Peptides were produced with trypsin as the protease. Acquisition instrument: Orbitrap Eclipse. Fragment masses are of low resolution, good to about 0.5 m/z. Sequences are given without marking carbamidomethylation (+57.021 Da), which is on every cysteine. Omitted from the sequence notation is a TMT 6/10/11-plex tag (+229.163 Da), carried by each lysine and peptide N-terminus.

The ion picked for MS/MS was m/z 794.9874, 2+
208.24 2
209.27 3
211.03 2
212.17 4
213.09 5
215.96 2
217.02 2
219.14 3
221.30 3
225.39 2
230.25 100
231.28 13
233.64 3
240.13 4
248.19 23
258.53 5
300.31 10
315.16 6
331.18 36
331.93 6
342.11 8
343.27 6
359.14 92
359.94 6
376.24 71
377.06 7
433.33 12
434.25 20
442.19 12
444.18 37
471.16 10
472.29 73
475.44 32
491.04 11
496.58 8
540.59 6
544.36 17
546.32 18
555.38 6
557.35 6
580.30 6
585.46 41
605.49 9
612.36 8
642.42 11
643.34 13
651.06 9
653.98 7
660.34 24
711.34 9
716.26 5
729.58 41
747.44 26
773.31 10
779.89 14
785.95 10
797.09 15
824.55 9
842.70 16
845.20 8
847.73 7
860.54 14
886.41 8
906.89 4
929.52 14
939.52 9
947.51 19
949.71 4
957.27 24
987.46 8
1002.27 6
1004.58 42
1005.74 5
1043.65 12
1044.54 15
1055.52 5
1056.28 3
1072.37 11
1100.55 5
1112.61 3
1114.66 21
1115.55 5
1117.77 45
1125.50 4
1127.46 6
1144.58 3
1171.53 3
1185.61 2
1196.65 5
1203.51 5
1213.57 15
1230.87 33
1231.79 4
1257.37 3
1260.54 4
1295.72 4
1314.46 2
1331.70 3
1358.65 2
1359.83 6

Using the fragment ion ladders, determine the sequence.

The precursor at m/z 794.9874, charge 2+, has a neutral mass of 1587.960 Da.

Reading from the C-terminal end, the y series starts at water plus a proton (19.018):
y1 376.24: +357.22 = K(+229.16)
y2 475.44: +99.20 = V
y3 546.32: +70.88 = A
y4 660.34: +114.02 = N
y5 747.44: +87.10 = S
y6 860.54: +113.10 = L/I
y7 947.51: +86.97 = S
y8 1004.58: +57.07 = G
y9 1117.77: +113.19 = L/I
y10 1230.87: +113.10 = L/I
What remains between the final y ion and the whole peptide (MH+)? 358.10 = E with the terminal +229.16

From the N-terminus, the b series, with one proton (1.007) as its origin:
b1 359.14: +358.13 = E with the terminal +229.16
b2 472.29: +113.15 = L/I
b3 585.46: +113.17 = L/I
b4 642.42: +56.96 = G
b5 729.58: +87.16 = S
b6 842.70: +113.12 = L/I
b7 929.52: +86.82 = S
b8 1043.65: +114.13 = N
b9 1114.66: +71.01 = A
b10 1213.57: +98.91 = V
Gap from the last b ion to MH+ - H2O: 357.39 = K(+229.16)

The assignment is EIIGSLSNAVK, and calculation gives its mass as 1587.960 Da. Note that the steps do not separate L from I.

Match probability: 99%
Peak identities: 331.18 -> a1+ | 359.14 -> b1+ | 376.24 -> y1+ | 377.06 -> y1+ M+1 | 444.18 -> a2+ | 472.29 -> b2+ | 475.44 -> y2+ | 546.32 -> y3+ | 557.35 -> a3+ | 585.46 -> b3+ | 642.42 -> b4+ | 643.34 -> y4-NH3+ | 660.34 -> y4+ | 711.34 -> b5-H2O+ | 729.58 -> b5+ | 747.44 -> y5+ | 785.95 -> parent-H2O++ | 824.55 -> b6-H2O+ | 842.70 -> b6+ | 860.54 -> y6+ | 929.52 -> b7+ | 947.51 -> y7+ | 987.46 -> y8-NH3+ | 1004.58 -> y8+ | 1005.74 -> y8+ M+1 | 1043.65 -> b8+ | 1100.55 -> y9-NH3+ | 1114.66 -> b9+ | 1115.55 -> b9+ M+1 | 1117.77 -> y9+ | 1196.65 -> b10-NH3+ | 1213.57 -> b10+ | 1230.87 -> y10+ | 1231.79 -> y10+ M+1